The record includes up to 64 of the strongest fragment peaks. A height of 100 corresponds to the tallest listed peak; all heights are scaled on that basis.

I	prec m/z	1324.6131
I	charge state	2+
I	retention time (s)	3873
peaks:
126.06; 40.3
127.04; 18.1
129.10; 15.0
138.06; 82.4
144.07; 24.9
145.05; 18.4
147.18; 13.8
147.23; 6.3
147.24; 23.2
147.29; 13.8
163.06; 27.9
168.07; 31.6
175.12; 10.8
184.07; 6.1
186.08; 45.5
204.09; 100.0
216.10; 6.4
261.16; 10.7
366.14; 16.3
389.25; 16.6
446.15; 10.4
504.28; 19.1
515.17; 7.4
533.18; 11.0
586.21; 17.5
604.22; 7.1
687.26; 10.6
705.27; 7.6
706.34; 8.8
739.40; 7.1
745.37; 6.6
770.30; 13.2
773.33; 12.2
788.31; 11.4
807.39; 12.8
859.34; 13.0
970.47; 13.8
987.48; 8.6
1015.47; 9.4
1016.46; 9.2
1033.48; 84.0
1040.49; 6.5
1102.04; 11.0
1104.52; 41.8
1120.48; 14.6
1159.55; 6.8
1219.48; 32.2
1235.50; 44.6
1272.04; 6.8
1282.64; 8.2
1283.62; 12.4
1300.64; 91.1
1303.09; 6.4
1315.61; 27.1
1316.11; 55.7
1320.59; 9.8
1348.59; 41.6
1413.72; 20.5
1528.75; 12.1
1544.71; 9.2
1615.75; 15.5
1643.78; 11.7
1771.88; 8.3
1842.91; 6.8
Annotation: y2 +NK 261.16, y3 +K 389.25, y4 +D 504.28, y6 +SD 706.34, y7 +T 807.39, y9 +PE 1033.48, y10 +A 1104.52, y12 +PV 1300.64, y13 +I 1413.72, y14 +D 1528.75, y15 +D 1643.78, y16 +K 1771.88, y17 +A 1842.91, y21^2 1102.04, y22^2 +D 1159.55, b2 +[+57.0215]-SA 216.10, b4 +DD 446.15, b5 +S 533.18, b6 +A 604.22, b7 +T 705.27, b11 1120.48, b12 +D 1235.50, b13 +I 1348.59, b15 +PV 1544.71, b16 +A 1615.75, b20^2 1015.47, y1-H2O 129.10, y9-NH3 1016.46, y12-H2O 1282.64, y12-NH3 1283.62, b5-H2O 515.17, b6-H2O 586.21, b7-H2O 687.26, b8-H2O 788.31, b9-H2O 859.34, a13 1320.59, prec-H2O^2 1315.61, prec-NH3^2 1316.11
Top candidate: [+57.0215]-SADDSATTAKDDIPVAPETSDDKNK (50%)
Measured neutral mass: 2647.212 Da

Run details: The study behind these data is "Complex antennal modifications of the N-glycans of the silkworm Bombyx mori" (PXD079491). The material is from Bombyx mori. Experimental condition: extract: HILIC glycopeptide enrichment, trypsin in-solution digest. The proteins were cleaved with trypsin. Spectra from Q Exactive HF, fragmentation method HCD.